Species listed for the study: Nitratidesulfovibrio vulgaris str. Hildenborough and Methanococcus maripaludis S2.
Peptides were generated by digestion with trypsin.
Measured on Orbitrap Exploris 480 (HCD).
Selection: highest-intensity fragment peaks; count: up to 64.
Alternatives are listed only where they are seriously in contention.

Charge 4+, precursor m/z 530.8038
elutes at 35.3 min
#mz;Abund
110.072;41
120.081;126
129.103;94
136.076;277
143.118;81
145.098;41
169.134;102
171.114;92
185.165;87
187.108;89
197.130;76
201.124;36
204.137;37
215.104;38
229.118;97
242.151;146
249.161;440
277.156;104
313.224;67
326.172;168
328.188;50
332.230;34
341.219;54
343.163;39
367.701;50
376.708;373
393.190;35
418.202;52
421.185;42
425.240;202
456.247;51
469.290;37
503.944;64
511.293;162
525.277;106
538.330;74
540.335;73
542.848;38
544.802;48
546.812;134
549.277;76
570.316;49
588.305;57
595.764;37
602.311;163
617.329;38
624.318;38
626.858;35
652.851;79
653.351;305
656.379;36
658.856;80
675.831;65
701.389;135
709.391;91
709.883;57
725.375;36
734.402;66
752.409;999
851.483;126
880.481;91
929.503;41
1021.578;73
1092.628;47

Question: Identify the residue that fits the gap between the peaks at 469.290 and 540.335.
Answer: The distance between the peaks is 71.045, which fits the residue mass of alanine (A), 71.037.

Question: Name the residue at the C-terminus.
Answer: The residue is lysine (K).

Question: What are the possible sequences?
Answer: YIPVEVIDVAGLVPDAHKGK
Assignment confidence: 0.99

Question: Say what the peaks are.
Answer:
  110.072 imm. H
  129.103 y1-H2O
  136.076 imm. Y
  143.118 int. VA-CO
  169.134 int. PV-CO
  171.114 int. VA
  187.108 y2-NH3
  197.130 int. PV
  201.124 int. VE-CO
  204.137 y2
  215.104 int. DV
  229.118 int. VE
  242.151 int. AGL
  249.161 a2
  277.156 b2
  326.172 int. PVE
  328.188 int. VEV
  332.230 y3
  341.219 int. VAGL
  343.163 int. DVAG
  367.701 y7-H2O++
  376.708 y7++
  421.185 int. PDAH
  425.240 int. PVEV
  469.290 y4
  511.293 y10++
  538.330 int. PVEVI
  540.335 y5
  546.812 y11++
  549.277 int. PDAHK
  602.311 b5
  653.351 int. PVEVID
  701.389 b6
  734.402 y7-H2O
  752.409 y7
  851.483 y8
  929.503 b8
  1021.578 y10
  1092.628 y11